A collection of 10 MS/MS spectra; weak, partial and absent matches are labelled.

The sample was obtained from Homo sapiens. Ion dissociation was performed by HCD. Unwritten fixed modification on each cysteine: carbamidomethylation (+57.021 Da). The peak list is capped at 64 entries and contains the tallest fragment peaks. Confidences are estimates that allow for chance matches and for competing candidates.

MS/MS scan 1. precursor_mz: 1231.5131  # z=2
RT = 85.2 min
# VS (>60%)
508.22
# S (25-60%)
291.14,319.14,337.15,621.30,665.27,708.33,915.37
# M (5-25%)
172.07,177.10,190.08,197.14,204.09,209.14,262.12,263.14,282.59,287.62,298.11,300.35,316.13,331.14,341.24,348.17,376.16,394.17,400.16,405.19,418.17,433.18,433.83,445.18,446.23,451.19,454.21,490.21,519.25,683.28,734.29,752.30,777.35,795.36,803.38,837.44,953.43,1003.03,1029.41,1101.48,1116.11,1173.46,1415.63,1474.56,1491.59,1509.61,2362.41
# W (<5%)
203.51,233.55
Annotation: {"b3": 172.07, "y3": 190.08, "int GGF": 262.12, "b5-H2O": 298.11, "b5": 316.13, "y4-H2O": 319.14, "y4": 337.15, "y5": 394.17, "b6-H2O": 445.18, "y6": 451.19, "y7": 508.22, "y8": 621.30, "b8-H2O": 665.27, "b8": 683.28, "y9": 708.33, "b9-H2O": 752.30, "y10-H2O": 777.35, "y10": 795.36, "b10-H2O": 915.37, "y12": 953.43, "b12-H2O": 1029.41, "b14-H2O": 1173.46, "y18": 1415.63, "b18-H2O": 1491.59, "b18": 1509.61}
Rank 1: GGGGSFGYSYGGGSGGGFSASSLGGGFGGG
Reliability: 90%
Modified residues: none
Calculated monoisotopic mass: 2461.0207 Da
Bond coverage: 13 of 29
Taxon: Homo sapiens
Neutral mass: 2461.012 Da

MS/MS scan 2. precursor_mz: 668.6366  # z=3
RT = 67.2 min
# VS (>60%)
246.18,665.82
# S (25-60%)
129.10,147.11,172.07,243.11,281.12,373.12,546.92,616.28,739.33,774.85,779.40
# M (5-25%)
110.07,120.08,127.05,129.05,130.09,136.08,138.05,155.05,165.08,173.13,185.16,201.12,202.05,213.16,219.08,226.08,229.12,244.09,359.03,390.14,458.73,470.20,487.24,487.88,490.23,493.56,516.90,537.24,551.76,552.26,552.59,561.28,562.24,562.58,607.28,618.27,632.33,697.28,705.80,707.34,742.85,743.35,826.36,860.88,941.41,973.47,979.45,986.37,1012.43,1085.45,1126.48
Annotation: {"imm. H": 110.07, "imm. F": 120.08, "y1-H2O": 129.10, "y1-NH3": 130.09, "y1": 147.11, "b1": 172.07, "int GN(deam)A": 244.09, "y2": 246.18, "y8^2+": 458.73, "y9^2+": 487.24, "y10^2+": 551.76, "y5": 561.28, "y11-H2O^2+": 607.28, "y11^2+": 616.28, "y6": 632.33, "y12^2+": 665.82, "y7": 779.40, "y9": 973.47}
Rank 1: (carb)-QKGN(deam)AMVEEGHFAAEDVK
Reliability: 55%
Close rivals: (carb)-QKGNAMVEEGHFAAEDVK at M+1 - 30%; (carb)-Q(deam)KGNAMVEEGHFAAEDVK - 5%
Taxon: Homo sapiens
Neutral mass: 2002.888 Da

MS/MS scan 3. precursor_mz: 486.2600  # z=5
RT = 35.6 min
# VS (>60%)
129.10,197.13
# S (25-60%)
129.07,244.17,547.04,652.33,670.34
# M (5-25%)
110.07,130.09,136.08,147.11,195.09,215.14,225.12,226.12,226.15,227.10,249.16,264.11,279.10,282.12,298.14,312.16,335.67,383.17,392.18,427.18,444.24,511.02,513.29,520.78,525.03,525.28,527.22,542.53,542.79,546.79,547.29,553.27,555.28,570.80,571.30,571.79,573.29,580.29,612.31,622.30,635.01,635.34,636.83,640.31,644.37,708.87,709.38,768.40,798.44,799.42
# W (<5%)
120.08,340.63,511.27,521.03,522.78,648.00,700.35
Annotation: {"y1-H2O": 129.10, "y1-NH3": 130.09, "imm. Y": 136.08, "y1": 147.11, "y2-H2O": 226.15, "y2": 244.17, "int PEA": 298.14, "y6^2+": 335.67, "int IYD": 392.18, "int PEAE": 427.18, "y4": 444.24, "y9^2+": 513.29, "y5-H2O": 555.28, "y10^2+": 570.80, "y5": 573.29, "y11^2+": 652.33, "y6": 670.34, "y12^2+": 708.87, "y12^2+ iso1": 709.38, "y7": 798.44}
Rank 1: (ac)-TGGQDKLLRIYDLNKPEAEPK
Reliability: 90%
Modified residues: acetylation on the N-terminus
Calculated monoisotopic mass: 2426.2805 Da
Bond coverage: 10 of 20
Taxon: Homo sapiens
Neutral mass: 2426.264 Da

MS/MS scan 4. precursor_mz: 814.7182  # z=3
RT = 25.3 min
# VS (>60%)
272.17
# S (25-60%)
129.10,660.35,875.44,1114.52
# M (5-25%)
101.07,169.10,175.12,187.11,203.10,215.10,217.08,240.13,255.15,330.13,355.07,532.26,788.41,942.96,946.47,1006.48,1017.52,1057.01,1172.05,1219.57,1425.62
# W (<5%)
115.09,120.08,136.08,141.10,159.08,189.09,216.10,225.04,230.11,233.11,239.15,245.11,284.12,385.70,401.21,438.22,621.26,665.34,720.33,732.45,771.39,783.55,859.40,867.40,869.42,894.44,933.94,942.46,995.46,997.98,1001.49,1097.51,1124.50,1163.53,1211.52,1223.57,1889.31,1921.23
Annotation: {"imm. Q": 101.07, "imm. F": 120.08, "int AS": 159.08, "y1": 175.12, "a2": 187.11, "int DT-CO": 189.09, "b2": 215.10, "int SQ": 216.10, "int DT": 217.08, "int TQ": 230.11, "y2-NH3": 255.15, "y2": 272.17, "b3": 330.13, "y6-H2O^2+": 385.70, "y3": 401.21, "y7^2+": 438.22, "y4": 532.26, "y5": 660.35, "y6": 788.41, "y7": 875.44, "y16-NH3^2+": 933.94, "y16^2+": 942.46, "y8": 946.47, "y17-NH3^2+": 997.98, "y17^2+": 1006.48, "y9": 1017.52, "y18^2+": 1057.01, "y19^2+": 1114.52, "y20-NH3^2+": 1163.53, "y20^2+": 1172.05, "y11": 1219.57, "b10": 1223.57, "b12": 1425.62}
Rank 1: VDDTQFVRFDSDAASQKMEPR
Reliability: 99%
Modified residues: none
Calculated monoisotopic mass: 2441.1281 Da
Bond coverage: 15 of 20
Neutral mass: 2441.133 Da

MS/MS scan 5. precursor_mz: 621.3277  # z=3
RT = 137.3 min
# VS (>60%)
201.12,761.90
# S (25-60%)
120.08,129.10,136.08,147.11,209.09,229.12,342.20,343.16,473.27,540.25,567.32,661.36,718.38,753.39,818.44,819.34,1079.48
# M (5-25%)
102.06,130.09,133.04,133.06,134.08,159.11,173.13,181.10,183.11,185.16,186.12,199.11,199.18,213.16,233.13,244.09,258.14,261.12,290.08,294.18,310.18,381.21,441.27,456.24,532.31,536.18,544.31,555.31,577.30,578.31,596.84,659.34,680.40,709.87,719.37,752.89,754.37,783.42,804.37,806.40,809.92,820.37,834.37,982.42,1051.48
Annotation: {"a1": 102.06, "y1-H2O": 129.10, "y1-NH3": 130.09, "imm. Y": 136.08, "y1": 147.11, "a2": 199.11, "b2-H2O": 209.09, "int SVA": 258.14, "y2": 310.18, "y3": 381.21, "y9^2+": 532.31, "y5": 567.32, "y10^2+": 596.84, "y11^2+": 661.36, "y6": 680.40, "y12-NH3^2+": 709.87, "y12^2+": 718.38, "y13-H2O^2+": 752.89, "y13-NH3^2+": 753.39, "y13^2+": 761.90, "y14-NH3^2+": 809.92, "y14^2+": 818.44, "b9-H2O": 1051.48}
Rank 1: EPLSNEERNLLSVAYK
Reliability: 99%
Modified residues: none
Calculated monoisotopic mass: 1860.9581 Da
Bond coverage: 11 of 15
Taxon: Homo sapiens
Neutral mass: 1860.961 Da
Probably mixed in: DLLVENVPYCDAPTQK, charge 3, m/z 621.31; its peaks: b2 229.12, b3 342.20, b4 441.27, y4 473.27, y5 544.31, y6 659.34, y8 982.42, y9 1079.48

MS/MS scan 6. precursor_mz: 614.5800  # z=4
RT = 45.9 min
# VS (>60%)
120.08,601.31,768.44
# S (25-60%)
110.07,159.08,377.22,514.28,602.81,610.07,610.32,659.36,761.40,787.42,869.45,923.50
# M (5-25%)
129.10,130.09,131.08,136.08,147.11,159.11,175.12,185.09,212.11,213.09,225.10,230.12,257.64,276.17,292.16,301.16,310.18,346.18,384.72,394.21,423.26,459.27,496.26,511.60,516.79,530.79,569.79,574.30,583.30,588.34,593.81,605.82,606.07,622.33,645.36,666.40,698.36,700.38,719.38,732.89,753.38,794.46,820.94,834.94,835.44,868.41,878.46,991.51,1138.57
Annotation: {"imm. H": 110.07, "imm. F": 120.08, "y1": 175.12, "int HS": 225.10, "y4^2+": 257.64, "y2": 276.17, "y5-H2O^2+": 292.16, "y5^2+": 301.16, "y3": 377.22, "y7^2+": 394.21, "y9^2+": 496.26, "y14^3+": 511.60, "y4": 514.28, "y10^2+": 569.79, "y5-H2O": 583.30, "y5": 601.31, "y13^2+": 698.36, "y6": 700.38, "y7": 787.42, "y9": 991.51, "y10": 1138.57}
Rank 1: (ac)-LKRLLQEHSGIFGFSVSHTTR
Reliability: 90%
Modified residues: acetylation on the N-terminus
Calculated monoisotopic mass: 2454.3132 Da
Bond coverage: 11 of 20
Taxon: Homo sapiens
Neutral mass: 2454.291 Da

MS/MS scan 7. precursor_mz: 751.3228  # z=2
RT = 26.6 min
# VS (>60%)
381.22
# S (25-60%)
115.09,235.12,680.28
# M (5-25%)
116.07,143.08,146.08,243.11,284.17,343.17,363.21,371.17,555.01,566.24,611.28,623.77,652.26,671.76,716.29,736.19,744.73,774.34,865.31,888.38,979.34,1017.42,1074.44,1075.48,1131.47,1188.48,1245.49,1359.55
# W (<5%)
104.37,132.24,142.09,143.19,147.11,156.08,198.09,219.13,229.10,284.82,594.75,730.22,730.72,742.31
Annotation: {"a2": 115.09, "b2": 143.08, "y1": 147.11, "int PH": 235.12, "int AGGG": 243.11, "y2": 284.17, "a6": 343.17, "y3-H2O": 363.21, "b6": 371.17, "y3": 381.22, "y10^2+": 566.24, "y11^2+": 594.75, "y5": 611.28, "y14-NH3^2+": 671.76, "y14^2+": 680.28, "parent-H2O^2+": 742.31, "y6": 774.34, "y7": 888.38, "y8": 1017.42, "y9": 1074.44, "y10": 1131.47, "y11": 1188.48, "y14": 1359.55}
Rank 1: AAGGGGGGENYDDPHK
Reliability: 99%
Modified residues: none
Calculated monoisotopic mass: 1500.6229 Da
Bond coverage: 11 of 15
Taxon: Homo sapiens
Neutral mass: 1500.631 Da

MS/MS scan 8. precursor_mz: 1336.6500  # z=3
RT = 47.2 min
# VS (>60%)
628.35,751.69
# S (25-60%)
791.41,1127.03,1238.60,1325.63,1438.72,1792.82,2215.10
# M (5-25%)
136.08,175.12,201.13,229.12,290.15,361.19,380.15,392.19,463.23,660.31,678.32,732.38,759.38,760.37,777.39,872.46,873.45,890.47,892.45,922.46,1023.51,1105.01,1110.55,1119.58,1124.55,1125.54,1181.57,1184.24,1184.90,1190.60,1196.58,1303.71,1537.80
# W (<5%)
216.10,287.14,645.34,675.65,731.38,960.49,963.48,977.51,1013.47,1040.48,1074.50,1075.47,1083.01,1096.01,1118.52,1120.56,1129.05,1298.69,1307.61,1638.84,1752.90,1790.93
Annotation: {"imm. Y": 136.08, "y1": 175.12, "int SI": 201.13, "int GGT": 216.10, "int DI": 229.12, "y2": 290.15, "y3": 361.19, "int DLY": 392.19, "int DLYA": 463.23, "y6": 628.35, "y7": 791.41, "y8": 922.46, "y9": 1023.51, "y10": 1124.55, "y11": 1181.57, "y12": 1238.60, "y13-H2O": 1307.61, "y13": 1325.63, "y14": 1438.72, "y15": 1537.80}
Rank 1: (ac)-TYNSIMKCDIDIRKDLYANNVLSGGTTMYPGIADR
Reliability: 90%
Modified residues: acetylation on the N-terminus
Calculated monoisotopic mass: 4006.9227 Da
Bond coverage: 13 of 34
Neutral mass: 4006.928 Da

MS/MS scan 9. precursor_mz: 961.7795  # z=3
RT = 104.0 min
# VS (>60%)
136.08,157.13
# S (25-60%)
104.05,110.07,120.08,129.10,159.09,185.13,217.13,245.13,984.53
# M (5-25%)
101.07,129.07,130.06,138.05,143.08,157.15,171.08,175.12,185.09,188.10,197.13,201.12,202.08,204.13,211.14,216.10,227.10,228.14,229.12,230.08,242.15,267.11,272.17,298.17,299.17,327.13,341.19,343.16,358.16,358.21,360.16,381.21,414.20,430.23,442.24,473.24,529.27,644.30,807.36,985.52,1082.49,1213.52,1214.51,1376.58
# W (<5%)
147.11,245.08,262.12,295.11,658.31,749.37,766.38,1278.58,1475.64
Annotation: {"imm. Q": 101.07, "imm. M": 104.05, "imm. H": 110.07, "imm. F": 120.08, "y1-H2O": 129.10, "imm. Y": 136.08, "y1": 147.11, "a2": 157.13, "b2": 185.13, "int ID-CO": 201.12, "int ND-CO": 202.08, "y2": 204.13, "int PF-CO": 217.13, "int IN": 228.14, "int ID": 229.12, "int ND": 230.08, "int PF": 245.13, "int YM-CO": 267.11, "int YM": 295.11, "b3": 299.17, "y3": 341.19, "int IND": 343.16, "int PFI": 358.21, "int DPF": 360.16, "b4": 414.20, "y4": 442.24, "int DPFI": 473.24, "y5": 529.27, "y6": 644.30, "b6": 658.31, "y7": 807.36, "y9": 1082.49, "y10": 1213.52, "y11": 1376.58, "y12": 1475.64}
Rank 1: AINDPFIDLNYMVYMFQYDSTHGK at M+1
Reliability: 85%
Modified residues: none
Calculated monoisotopic mass: 2881.3091 Da
Bond coverage: 15 of 23
Taxon: Homo sapiens
Neutral mass: 2882.317 Da (M+1 peak)

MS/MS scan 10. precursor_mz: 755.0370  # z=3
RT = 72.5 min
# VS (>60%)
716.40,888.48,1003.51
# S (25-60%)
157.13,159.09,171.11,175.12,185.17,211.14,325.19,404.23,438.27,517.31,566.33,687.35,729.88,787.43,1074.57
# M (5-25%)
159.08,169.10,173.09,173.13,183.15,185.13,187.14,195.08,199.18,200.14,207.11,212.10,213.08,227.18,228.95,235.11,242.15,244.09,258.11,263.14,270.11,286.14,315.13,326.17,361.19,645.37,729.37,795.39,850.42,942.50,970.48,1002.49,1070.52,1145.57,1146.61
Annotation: {"a2": 157.13, "imm. W": 159.09, "int TA": 173.09, "y1": 175.12, "b2": 185.13, "int QI": 242.15, "int NE": 244.09, "int AAD": 258.11, "y3": 404.23, "y4": 517.31, "y5": 645.37, "y6": 716.40, "y7": 787.43, "y15-NH3^2+": 795.39, "y8": 888.48, "y9": 1003.51, "y10": 1074.57, "y11": 1145.57}
Rank 1: ALNEDLSSWTAADTAAQITQR at M+1
Reliability: 85%
Modified residues: none
Calculated monoisotopic mass: 2261.0924 Da
Bond coverage: 11 of 20
Neutral mass: 2262.089 Da (M+1 peak)